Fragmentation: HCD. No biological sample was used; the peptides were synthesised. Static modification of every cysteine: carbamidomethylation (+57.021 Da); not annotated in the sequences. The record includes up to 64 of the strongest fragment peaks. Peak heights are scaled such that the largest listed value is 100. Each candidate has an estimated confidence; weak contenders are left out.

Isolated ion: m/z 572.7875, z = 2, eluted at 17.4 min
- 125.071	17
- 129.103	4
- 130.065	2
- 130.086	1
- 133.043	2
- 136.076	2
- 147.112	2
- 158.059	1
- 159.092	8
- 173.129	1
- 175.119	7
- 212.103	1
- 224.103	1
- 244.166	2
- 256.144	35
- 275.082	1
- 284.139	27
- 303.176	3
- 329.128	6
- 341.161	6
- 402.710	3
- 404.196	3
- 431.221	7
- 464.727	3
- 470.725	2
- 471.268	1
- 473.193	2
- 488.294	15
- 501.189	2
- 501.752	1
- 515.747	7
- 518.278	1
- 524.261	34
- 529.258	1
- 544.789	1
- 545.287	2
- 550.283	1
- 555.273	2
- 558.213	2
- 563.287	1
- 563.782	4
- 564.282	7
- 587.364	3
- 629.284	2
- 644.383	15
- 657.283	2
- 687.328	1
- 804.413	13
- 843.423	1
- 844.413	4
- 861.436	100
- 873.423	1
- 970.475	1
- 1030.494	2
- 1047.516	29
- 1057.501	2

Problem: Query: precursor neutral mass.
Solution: 1143.560 Da, which is the difference m/z − 1.00728 multiplied by 2.

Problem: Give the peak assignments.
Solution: 133.043 = imm(C(cam)), 159.092 = imm(W), 175.119 = y1, 256.144 = a2, 275.082 = internal GCG, 284.139 = b2, 303.176 = y2, 341.161 = b3, 402.710 = y7++, 431.221 = y8++, 471.268 = y4-NH3, 473.193 = a4, 488.294 = y4, 501.189 = b4, 515.747 = y9-NH3++, 524.261 = y9++, 558.213 = b5, 563.782 = p-H2O++, 587.364 = y5, 629.284 = a6, 644.383 = y6, 657.283 = b6, 804.413 = y7, 844.413 = y8-NH3, 861.436 = y8, 1030.494 = y9-NH3, 1047.516 = y9

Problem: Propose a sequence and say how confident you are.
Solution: PWGCGVGKQR - confident

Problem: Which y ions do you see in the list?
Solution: y1, y2, y4, y5, y6, y7, y8 and y9.